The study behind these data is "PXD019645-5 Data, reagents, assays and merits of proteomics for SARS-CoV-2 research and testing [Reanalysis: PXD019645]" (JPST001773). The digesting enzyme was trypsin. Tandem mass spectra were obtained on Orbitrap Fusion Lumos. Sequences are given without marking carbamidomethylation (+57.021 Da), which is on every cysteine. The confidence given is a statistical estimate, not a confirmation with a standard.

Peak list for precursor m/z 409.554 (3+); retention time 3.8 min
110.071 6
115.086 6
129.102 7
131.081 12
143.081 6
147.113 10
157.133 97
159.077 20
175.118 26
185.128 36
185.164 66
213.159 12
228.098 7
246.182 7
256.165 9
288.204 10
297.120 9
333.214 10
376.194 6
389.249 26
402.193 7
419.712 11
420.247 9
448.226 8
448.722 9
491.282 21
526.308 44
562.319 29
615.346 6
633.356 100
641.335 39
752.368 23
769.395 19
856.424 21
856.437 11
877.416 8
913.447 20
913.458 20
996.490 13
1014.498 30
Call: LVTGSQDHTLR, 99%
PTMs: none | Calculated monoisotopic mass: 1225.6415 Da | Explained intensity: 48% | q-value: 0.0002 | Precursor neutral mass: 1225.640 Da | Stretches of unproven order: L1-V2
Ion assignments: 185.164 -> a2, 526.308 -> y4, 641.335 -> y5, 1014.498 -> y9, 175.118 -> y1, 389.249 -> y3, 752.368 -> y6-NH3, 856.424 -> y7, 913.447 -> y8, 159.077 -> int(TG), 769.395 -> y6, 996.490 -> y9-H2O, 213.159 -> b2, 131.081 -> int(TG-CO), 288.204 -> y2, 448.226 -> y8-H2O++, 376.194 -> y6-H2O++, 110.071 -> imm(H)